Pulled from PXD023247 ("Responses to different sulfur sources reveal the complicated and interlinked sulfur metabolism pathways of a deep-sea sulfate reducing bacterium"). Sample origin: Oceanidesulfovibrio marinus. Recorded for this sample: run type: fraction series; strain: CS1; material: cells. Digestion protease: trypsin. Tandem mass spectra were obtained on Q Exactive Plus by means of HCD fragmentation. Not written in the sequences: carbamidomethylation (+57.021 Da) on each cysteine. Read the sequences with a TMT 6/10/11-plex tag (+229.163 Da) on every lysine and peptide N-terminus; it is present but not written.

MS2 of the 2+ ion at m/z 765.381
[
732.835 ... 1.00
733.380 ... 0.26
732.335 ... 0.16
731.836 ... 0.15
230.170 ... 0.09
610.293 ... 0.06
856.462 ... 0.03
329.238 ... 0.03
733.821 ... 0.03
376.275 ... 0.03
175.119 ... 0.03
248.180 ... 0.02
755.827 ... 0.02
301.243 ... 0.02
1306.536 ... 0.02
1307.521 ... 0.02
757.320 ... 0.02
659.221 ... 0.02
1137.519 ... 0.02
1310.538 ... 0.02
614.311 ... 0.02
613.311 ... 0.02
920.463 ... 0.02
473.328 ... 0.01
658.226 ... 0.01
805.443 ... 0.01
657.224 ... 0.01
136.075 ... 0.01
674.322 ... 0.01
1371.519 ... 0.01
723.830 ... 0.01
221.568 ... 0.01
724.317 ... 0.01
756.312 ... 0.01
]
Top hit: VTM[+15.9949]VEDQGSYR - fairly confident
PTMs: oxidation on M3; Elemental formula: C61[13C]4H105N16[15N]O23S; Calculated monoisotopic mass: 1528.7394 Da; Matched intensity: 26%; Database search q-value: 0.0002; Neutral mass: 1528.747 Da; Residues whose order the peaks leave open: T2-E5, Q7-Y10
Marked peaks: 136.075 immonium Y, 175.119 y1, 230.170 intact tag, 301.243 a1, 329.238 b1, 610.293 y5, 733.380 precursor-CH4SO^2, 805.443 b5, 856.462 b6-CH4SO, 920.463 b6, 1137.519 y10-CH4SO